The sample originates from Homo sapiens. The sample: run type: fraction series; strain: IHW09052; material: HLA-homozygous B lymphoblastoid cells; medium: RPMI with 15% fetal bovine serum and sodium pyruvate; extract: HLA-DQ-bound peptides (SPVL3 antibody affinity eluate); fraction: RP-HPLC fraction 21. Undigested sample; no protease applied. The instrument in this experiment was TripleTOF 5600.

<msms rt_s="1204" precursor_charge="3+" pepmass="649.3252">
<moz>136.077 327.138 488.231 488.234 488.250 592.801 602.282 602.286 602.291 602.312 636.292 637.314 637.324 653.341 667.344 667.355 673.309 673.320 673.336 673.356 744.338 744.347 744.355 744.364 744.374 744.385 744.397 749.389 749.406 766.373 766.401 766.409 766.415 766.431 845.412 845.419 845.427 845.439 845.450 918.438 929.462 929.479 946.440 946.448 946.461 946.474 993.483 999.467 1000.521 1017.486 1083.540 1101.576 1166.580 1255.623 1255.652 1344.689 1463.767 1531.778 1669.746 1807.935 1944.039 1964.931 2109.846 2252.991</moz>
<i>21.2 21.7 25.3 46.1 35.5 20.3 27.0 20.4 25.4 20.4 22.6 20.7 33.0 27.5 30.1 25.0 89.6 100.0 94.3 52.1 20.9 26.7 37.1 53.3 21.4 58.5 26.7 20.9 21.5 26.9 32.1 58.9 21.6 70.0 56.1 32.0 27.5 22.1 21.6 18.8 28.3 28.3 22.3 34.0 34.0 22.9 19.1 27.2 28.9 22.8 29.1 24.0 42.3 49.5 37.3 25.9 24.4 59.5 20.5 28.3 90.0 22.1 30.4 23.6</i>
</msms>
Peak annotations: 136.08 (imm. Y), 488.25 (y4), 602.29 (y5), 667.34 (b6), 673.32 (y6), 744.36 (y7), 749.39 (b7-NH3), 766.41 (b7), 845.41 (y8), 929.48 (b8), 946.46 (y9), 999.47 (y10-H2O), 1000.52 (b9), 1017.49 (y10), 1083.54 (b10-H2O), 1101.58 (b10), 1255.62 (b12-H2O), 1344.69 (b13)
Assignment: LPDNINVYATTAANPRES
Probability correct: 99%
Alternatives: none
Modifications: none | Formula: C83H132N24O30 | Explained intensity: 30% | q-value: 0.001 | From protein: Legumain (LGMN, Q99538) | Residues: 198-215 | Measured neutral mass: 1944.954 Da